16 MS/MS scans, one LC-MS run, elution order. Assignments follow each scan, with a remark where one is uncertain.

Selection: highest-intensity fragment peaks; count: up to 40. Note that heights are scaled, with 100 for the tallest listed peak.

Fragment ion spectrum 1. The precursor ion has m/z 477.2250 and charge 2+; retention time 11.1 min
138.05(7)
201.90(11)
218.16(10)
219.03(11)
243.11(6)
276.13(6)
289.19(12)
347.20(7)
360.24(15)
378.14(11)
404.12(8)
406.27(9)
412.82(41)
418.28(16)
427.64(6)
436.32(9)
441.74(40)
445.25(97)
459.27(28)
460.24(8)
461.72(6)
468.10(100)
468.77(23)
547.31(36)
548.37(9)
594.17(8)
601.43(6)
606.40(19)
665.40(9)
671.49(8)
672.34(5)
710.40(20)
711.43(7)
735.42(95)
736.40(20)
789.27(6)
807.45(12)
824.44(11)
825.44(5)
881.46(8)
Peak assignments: 218.16: y2, 219.03: b2, 289.19: y3, 360.24: y4, 441.74: y8^2, 459.27: y5, 460.24: y5+i, 468.10: parent-18^2, 594.17: b5, 606.40: y6, 665.40: b6, 735.42: y7, 789.27: b8-18, 807.45: b8
Peptide call: AM[Oxidation]EM[Oxidation]VAAAK (0.99)

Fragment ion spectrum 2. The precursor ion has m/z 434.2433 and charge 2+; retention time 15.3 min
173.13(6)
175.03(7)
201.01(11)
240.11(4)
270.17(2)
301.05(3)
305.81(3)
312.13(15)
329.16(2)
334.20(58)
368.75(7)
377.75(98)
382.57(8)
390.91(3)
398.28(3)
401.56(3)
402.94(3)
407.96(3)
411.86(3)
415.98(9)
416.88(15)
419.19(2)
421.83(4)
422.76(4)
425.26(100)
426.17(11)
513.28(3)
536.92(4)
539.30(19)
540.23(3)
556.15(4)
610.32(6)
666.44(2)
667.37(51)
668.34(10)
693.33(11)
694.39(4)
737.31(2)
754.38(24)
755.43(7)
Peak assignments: 173.13: a2, 175.03: y1, 201.01: b2, 240.11: b3-18, 270.17: y4^2, 305.81: y5^2, 312.13: y2, 329.16: b4, 334.20: y6^2, 377.75: y7^2, 539.30: y4, 540.23: y4+i, 556.15: b6, 610.32: y5, 667.37: y6, 668.34: y6+i, 693.33: b7, 694.39: b7+i, 737.31: y7-17, 754.38: y7, 755.43: y7+i
Peptide call: ISGANLHR (0.70); LSGANLHR (0.25)
The I/L forms fit the peaks equally well.

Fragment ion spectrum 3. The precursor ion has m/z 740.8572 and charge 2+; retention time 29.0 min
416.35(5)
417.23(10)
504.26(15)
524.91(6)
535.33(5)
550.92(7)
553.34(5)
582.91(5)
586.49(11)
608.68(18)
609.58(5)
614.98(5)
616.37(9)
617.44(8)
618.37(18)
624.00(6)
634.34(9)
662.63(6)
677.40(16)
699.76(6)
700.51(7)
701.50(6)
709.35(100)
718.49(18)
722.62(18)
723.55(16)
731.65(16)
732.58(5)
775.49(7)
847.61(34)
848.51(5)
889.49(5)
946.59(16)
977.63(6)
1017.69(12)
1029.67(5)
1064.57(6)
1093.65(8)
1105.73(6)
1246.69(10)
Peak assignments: 417.23: y4, 504.26: y5, 535.33: b5, 614.98: y12-18^2, 616.37: b6-18, 624.00: y12^2, 634.34: b6, 700.51: y7-18, 718.49: y7, 847.61: y8, 848.51: y8+i, 946.59: y9, 977.63: b9, 1017.69: y10, 1064.57: b10, 1093.65: a11, 1246.69: y12
Peptide call: SM[Oxidation]TQAVETLSGGQR (0.99)

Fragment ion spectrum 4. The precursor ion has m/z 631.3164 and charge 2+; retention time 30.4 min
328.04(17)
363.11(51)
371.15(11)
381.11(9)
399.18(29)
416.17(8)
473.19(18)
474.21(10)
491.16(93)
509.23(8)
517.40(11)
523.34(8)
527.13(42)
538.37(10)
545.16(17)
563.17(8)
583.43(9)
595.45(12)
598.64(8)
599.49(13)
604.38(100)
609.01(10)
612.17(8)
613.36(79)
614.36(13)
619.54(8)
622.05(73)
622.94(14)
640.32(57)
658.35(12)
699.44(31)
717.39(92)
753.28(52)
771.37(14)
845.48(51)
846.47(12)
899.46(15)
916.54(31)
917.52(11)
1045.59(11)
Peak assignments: 328.04: b3-18, 363.11: y3, 399.18: b4-18, 473.19: y4-18, 491.16: y4, 523.34: y9^2, 545.16: b5, 604.38: y5, 622.05: parent-18^2, 640.32: b6-18, 658.35: b6, 717.39: y6, 771.37: b7, 845.48: y7, 846.47: y7+i, 899.46: b8, 916.54: y8, 917.52: y8+i, 1045.59: y9
Peptide call: ESEAQLIQSEK (0.99)

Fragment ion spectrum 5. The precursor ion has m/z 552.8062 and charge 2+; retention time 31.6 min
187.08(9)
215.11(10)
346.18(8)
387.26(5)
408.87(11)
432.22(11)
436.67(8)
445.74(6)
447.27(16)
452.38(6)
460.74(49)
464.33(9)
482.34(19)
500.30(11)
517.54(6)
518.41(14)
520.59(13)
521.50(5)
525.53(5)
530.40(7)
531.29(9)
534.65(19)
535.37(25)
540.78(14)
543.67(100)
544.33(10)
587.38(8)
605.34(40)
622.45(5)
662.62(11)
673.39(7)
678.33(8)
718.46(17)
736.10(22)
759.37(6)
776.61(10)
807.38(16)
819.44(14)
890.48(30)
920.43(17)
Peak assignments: 187.08: a2, 215.11: b2, 346.18: y3, 387.26: b4, 445.74: y9^2, 447.27: y4, 482.34: b5-18, 500.30: b5, 518.41: y5, 543.67: parent-18^2, 587.38: b6, 605.34: y6, 718.46: y7, 759.37: b8, 819.44: y8, 890.48: y9
Peptide call: TLATLSATGNR (0.99)

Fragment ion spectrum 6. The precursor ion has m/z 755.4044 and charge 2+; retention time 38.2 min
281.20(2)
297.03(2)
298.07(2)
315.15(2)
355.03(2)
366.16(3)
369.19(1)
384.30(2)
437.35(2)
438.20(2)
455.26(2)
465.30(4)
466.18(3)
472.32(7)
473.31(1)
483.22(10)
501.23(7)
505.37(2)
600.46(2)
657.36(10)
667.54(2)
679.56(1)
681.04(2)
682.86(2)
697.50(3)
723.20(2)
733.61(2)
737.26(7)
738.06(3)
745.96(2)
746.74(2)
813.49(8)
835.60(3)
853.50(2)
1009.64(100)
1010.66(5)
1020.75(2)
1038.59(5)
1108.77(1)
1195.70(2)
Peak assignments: 297.03: b3-18, 298.07: b3-17, 315.15: b3, 472.32: y4, 483.22: b5-18, 501.23: b5, 657.36: y6, 697.50: b7, 737.26: b8-17, 738.06: b8-17+i, 813.49: y8, 835.60: b9-18, 853.50: b9, 1009.64: y10, 1010.66: y10+i, 1038.59: b11, 1195.70: y12
Peptide call: EGQSVPVGVGQPTVR (0.99)

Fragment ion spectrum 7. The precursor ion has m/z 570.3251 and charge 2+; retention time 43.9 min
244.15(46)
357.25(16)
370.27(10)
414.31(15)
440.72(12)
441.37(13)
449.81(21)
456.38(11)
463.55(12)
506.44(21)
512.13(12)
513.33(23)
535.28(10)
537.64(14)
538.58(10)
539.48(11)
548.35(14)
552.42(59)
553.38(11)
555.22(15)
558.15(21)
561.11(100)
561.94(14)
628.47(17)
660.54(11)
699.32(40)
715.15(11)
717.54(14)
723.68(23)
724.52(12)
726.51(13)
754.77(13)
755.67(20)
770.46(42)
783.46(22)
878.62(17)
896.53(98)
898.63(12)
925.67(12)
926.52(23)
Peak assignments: 244.15: y2, 357.25: y3, 370.27: b4, 414.31: y4, 441.37: b5, 449.81: y9^2, 506.44: y10^2, 513.33: y5, 561.11: parent-18^2, 628.47: y6, 699.32: y7, 726.51: b8, 770.46: y8, 783.46: b9, 896.53: b10, 898.63: y9
Peptide call: AGLQAADVGIPK (0.99)

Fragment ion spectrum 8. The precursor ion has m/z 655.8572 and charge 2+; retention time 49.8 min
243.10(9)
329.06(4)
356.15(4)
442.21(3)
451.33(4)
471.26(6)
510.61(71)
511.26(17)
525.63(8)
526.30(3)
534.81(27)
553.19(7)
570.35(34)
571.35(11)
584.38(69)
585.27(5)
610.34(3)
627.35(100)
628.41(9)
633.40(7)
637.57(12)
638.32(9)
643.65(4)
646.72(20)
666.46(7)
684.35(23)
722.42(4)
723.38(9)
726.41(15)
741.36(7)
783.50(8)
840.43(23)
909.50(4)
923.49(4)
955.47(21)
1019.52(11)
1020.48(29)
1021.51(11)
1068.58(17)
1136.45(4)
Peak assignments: 243.10: b2, 356.15: b3, 471.26: b4, 511.26: b5-17, 534.81: y11^2, 570.35: y5, 571.35: y5+i, 585.27: b6, 610.34: y6-17, 627.35: y6, 628.41: y6+i, 646.72: parent-18^2, 666.46: b7-18, 684.35: b7, 723.38: b8-18, 726.41: y7, 741.36: b8, 783.50: y8, 840.43: y9, 909.50: b10, 955.47: y10, 1068.58: y11, 1136.45: b12
Peptide call: LEIDGGVGPANIR (0.99)

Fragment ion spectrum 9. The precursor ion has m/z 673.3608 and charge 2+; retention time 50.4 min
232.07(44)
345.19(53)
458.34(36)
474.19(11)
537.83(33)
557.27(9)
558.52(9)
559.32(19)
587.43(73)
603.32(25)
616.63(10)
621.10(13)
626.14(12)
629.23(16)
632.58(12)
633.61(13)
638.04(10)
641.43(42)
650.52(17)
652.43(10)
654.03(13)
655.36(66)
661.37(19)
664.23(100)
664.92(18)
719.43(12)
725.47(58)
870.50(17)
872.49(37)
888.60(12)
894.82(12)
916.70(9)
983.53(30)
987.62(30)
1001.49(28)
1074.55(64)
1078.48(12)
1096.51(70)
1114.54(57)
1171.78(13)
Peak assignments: 232.07: y2, 345.19: y3, 458.34: y4, 474.19: b5, 537.83: y10^2, 587.43: y11^2, 603.32: b6-18, 621.10: b6, 638.04: y12^2, 664.23: parent-18^2, 725.47: y7, 872.49: y8, 983.53: b10-18, 987.62: y9, 1001.49: b10, 1074.55: y10, 1096.51: b11-18, 1114.54: b11
Peptide call: ATVSDM[Oxidation]GPLLLGR (0.99)

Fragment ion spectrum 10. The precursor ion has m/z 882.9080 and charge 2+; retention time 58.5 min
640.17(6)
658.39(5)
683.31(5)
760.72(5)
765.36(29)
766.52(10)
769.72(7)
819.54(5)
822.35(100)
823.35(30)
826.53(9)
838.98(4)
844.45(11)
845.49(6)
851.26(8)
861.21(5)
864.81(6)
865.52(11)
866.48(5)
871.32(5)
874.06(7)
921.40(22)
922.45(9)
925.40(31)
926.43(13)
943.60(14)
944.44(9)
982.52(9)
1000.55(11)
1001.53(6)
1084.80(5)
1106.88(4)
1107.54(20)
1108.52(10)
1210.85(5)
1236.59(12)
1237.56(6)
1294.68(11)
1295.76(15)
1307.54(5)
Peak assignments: 658.39: b7, 765.36: y6, 766.52: y6+i, 822.35: y7, 823.35: y7+i, 844.45: b8, 845.49: b8+i, 874.06: parent-18^2, 921.40: y8, 922.45: y8+i, 925.40: b9-18, 926.43: b9-18+i, 943.60: b9, 944.44: b9+i, 982.52: b10-18, 1000.55: b10, 1001.53: b10+i, 1107.54: y9, 1108.52: y9+i, 1236.59: y10, 1237.56: y10+i, 1307.54: y11
Peptide call: GTIDAAEWVGPYDDQK (0.90)

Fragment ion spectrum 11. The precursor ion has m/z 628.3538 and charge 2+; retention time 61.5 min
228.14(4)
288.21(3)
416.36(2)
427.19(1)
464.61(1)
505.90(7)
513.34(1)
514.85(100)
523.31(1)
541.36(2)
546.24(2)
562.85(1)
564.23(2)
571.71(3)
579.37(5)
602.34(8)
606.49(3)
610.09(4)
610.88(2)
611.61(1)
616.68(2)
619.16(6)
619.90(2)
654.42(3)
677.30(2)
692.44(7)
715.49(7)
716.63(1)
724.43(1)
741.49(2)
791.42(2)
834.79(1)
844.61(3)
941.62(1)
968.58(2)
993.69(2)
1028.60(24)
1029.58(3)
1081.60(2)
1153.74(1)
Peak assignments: 228.14: b2, 288.21: y2, 505.90: y9-18^2, 514.85: y9^2, 523.31: b5-18, 602.34: y5, 654.42: b6, 715.49: y6, 716.63: y6+i, 844.61: y7, 1028.60: y9, 1029.58: y9+i, 1081.60: b10
Peptide call: LNPSEISNLIR (0.99)

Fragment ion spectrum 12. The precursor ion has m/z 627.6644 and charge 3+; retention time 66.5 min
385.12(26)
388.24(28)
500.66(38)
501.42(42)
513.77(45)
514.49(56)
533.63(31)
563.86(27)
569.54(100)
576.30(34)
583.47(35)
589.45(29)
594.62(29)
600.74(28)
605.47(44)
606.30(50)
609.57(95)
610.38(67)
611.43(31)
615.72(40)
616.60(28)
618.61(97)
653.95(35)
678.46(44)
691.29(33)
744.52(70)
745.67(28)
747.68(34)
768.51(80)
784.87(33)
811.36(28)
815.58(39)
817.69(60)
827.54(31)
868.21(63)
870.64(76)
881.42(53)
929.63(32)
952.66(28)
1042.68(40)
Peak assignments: 388.24: y3 or b4-17, 501.42: y4, 569.54: b11^2, 605.47: b6, 691.29: b13^2, 744.52: y6, 745.67: y6+i, 747.68: b14^2, 768.51: b7, 811.36: b15^2, 815.58: y7, 868.21: b16^2, 929.63: y8, 952.66: b9
Peptide call: FGVTAEYLANADQIQIK (0.99)

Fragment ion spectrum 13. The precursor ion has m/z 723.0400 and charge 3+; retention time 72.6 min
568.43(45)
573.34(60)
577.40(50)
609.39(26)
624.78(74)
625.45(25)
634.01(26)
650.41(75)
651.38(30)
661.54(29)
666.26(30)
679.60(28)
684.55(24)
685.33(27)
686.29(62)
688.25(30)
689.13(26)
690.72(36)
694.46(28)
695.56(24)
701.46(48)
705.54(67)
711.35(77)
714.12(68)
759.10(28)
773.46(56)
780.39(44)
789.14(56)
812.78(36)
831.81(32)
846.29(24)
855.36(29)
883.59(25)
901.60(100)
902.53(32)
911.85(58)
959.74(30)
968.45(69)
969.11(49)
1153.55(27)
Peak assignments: 568.43: b10-18^2, 573.34: y5, 577.40: b10^2, 634.01: b11^2, 666.26: y12^2, 686.29: y6, 694.46: y13^2, 759.10: y14^2, 773.46: y7, 780.39: b6, 855.36: b15^2, 883.59: y8-18, 901.60: y8, 902.53: y8+i, 911.85: b16^2, 968.45: b17^2, 1153.55: b10
Peptide call: INM[Oxidation]IYEGTNTIQSLDLLGR (0.90)

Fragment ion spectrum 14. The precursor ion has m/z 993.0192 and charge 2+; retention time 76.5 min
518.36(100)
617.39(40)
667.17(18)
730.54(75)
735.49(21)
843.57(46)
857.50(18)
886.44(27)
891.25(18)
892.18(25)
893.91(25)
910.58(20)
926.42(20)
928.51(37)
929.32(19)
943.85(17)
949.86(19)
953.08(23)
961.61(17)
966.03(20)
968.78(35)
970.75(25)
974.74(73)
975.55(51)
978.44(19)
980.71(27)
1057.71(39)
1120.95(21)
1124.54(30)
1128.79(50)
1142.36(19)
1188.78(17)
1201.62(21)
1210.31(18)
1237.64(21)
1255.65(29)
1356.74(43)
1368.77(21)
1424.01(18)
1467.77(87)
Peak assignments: 518.36: y5, 617.39: y6, 730.54: y7, 843.57: y8, 857.50: b9, 891.25: y18-18^2, 910.58: b10-18, 928.51: b10, 929.32: b10+i, 1057.71: y10, 1124.54: b12-18, 1128.79: y11, 1237.64: b13-18, 1255.65: b13, 1356.74: y13, 1368.77: b14, 1467.77: b15
Peptide call: DAGVTNADIADVILVGGQTR (0.90)

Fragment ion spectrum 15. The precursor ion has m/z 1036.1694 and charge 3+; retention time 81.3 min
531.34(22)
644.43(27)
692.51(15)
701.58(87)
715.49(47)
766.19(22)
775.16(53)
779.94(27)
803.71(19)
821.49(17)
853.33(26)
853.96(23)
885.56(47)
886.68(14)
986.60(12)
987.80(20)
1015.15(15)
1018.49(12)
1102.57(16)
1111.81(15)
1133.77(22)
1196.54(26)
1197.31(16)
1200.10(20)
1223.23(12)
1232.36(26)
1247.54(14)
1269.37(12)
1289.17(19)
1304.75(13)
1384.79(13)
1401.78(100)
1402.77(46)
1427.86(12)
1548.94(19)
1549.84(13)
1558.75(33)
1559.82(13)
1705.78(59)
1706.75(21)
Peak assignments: 531.34: y4, 644.43: y5, 701.58: y13^2, 715.49: y6, 766.19: y14-18^2, 775.16: y14^2, 779.94: b14^2, 853.33: b15^2, 885.56: y8, 886.68: y8+i, 987.80: b18^2, 1102.57: b20-18^2, 1111.81: b20^2, 1133.77: y10, 1196.54: b22^2, 1200.10: y21^2, 1223.23: b23-18^2, 1232.36: b23^2, 1304.75: y12, 1384.79: y13-17, 1401.78: y13, 1402.77: y13+i, 1548.94: y14, 1549.84: y14+i, 1558.75: b14, 1559.82: b14+i, 1705.78: b15, 1706.75: b15+i
Peptide call: VHGLSDVM[Oxidation]QGEM[Oxidation]LEFPGNTFGLALNLER (0.90)

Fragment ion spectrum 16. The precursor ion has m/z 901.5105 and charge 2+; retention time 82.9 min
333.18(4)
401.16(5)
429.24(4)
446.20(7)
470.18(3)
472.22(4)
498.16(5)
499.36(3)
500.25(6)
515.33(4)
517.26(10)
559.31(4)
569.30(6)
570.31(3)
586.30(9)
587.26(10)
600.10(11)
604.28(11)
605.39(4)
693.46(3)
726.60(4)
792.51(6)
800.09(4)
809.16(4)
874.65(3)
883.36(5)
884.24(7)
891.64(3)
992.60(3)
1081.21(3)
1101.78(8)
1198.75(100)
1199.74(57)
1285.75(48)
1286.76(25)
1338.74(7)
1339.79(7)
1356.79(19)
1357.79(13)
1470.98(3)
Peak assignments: 333.18: b3, 429.24: b4-17, 446.20: b4, 500.25: b5-17, 517.26: b5, 586.30: b6-18, 587.26: b6-17, 600.10: y12^2, 604.28: b6, 693.46: y7, 792.51: y8, 809.16: y16^2, 874.65: y9-17, 891.64: y9, 992.60: b10-18, 1101.78: y11, 1198.75: y12, 1199.74: y12+i, 1285.75: y13, 1286.76: y13+i, 1338.74: y14-18, 1356.79: y14, 1357.79: y14+i
Peptide call: ANFLASPPLVVAYAIAGK (0.99)

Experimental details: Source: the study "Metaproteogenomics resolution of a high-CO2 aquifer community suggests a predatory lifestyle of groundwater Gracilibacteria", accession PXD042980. Conditions of this sample: organism: groundwater microbial community; material: filtered groundwater biomass; setting: high-CO2 cold-water geyser groundwater; extract: SDS protein extract, in-gel tryptic digest. The peptides come from proteins digested with trypsin. Instrument: LTQ Orbitrap Elite; fragmentation: CID. Low-resolution MS/MS; allow 0.5 m/z on fragment masses.